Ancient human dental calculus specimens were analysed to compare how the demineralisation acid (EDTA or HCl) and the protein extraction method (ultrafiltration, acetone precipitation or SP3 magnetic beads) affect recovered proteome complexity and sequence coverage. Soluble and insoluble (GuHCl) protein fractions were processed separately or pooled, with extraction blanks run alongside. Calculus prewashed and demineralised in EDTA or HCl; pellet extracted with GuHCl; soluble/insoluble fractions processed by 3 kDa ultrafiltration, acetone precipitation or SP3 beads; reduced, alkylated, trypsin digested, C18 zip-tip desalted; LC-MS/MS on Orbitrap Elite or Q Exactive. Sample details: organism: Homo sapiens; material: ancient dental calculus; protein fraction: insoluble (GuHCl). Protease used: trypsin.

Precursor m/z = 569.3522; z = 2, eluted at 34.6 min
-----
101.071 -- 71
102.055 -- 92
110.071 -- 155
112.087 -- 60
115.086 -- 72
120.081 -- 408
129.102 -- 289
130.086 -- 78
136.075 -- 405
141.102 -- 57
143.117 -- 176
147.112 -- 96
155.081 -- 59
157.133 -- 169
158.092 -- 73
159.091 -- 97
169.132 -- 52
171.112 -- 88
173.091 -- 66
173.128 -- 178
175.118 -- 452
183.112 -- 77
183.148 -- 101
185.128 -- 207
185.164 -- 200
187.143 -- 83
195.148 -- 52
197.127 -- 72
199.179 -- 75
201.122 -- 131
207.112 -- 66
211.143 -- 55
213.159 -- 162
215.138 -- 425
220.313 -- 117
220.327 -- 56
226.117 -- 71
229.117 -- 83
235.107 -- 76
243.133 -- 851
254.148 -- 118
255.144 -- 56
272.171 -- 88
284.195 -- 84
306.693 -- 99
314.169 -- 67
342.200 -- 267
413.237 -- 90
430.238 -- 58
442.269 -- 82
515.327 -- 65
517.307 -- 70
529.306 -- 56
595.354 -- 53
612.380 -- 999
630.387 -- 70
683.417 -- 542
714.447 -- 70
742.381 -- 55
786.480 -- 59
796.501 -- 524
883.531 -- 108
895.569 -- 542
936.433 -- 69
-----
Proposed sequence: IEVLAPGVIAR (prob. 99%)
Elemental formula: C52H92N14O14; Backbone bonds with an ion: 6 of 10; Neutral mass: 1136.690 Da; Order not shown by the fragments: I1-E2, G7-A10
Identified fragments:
* 175.118 = y1
* 515.327 = y5
* 612.380 = y6
* 306.693 = y6++
* 683.417 = y7
* 796.501 = y8
* 895.569 = y9
* 243.133 = b2
* 342.200 = b3
* 158.092 = y1-NH3
* 595.354 = y6-NH3
* 215.138 = a2
* 155.081 = PG internal
* 157.133 = LA-CO internal
* 185.128 = LA internal
* 185.164 = VL-CO internal
* 201.122 = EV-CO internal
* 213.159 = VL internal
* 226.117 = APG internal
* 229.117 = EV internal
* 254.148 = PGV internal
* 284.195 = VLA internal
* 413.237 = EVLA internal
* 102.055 = E immonium
* 112.087 = R-NH3 immonium